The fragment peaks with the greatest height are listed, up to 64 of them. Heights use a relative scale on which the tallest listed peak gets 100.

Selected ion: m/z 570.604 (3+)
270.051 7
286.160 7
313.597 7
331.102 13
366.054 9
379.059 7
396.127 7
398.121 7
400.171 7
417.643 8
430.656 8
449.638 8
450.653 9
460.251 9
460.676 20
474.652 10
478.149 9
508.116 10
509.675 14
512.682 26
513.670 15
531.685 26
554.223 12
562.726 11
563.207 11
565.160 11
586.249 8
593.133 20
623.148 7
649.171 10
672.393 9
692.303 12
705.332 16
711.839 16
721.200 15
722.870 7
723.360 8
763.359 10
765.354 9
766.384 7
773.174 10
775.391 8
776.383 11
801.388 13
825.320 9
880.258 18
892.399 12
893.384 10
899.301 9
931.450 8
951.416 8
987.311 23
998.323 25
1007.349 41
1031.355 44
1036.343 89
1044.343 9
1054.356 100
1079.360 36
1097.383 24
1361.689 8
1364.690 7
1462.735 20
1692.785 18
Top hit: C[Carbamidomethyl]STSRLLEAC[Carbamidomethyl]TFHK (confidence 90%)
Elemental formula: C71H116N22O23S2
Calculated monoisotopic mass: 1708.8025 Da
Matched intensity: 12%
Taxon: Mus musculus
Measured neutral mass: 1708.790 Da
Fragment ions: 1462.735 y12, 705.332 b6, 801.388 b7-NH3, 331.102 b3-H2O, 892.399 y7, 763.359 y6, 1361.689 y11, 775.391 y13^2+, 723.360 y12-NH3^2+, 766.384 y13-H2O^2+, 722.870 y12-H2O^2+

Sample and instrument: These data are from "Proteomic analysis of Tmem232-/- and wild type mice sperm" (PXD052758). The sample was sourced from Mus musculus. Conditions of this sample: material: sperm from caudal epididymis; time: 8 weeks old; multiplexed genotypes: Tmem232 knockout and wild type. Digest: trypsin. Acquired on timsTOF Pro. These are deconvoluted peaks, so an ion of higher charge, the precursor included, can appear at its 1+ m/z.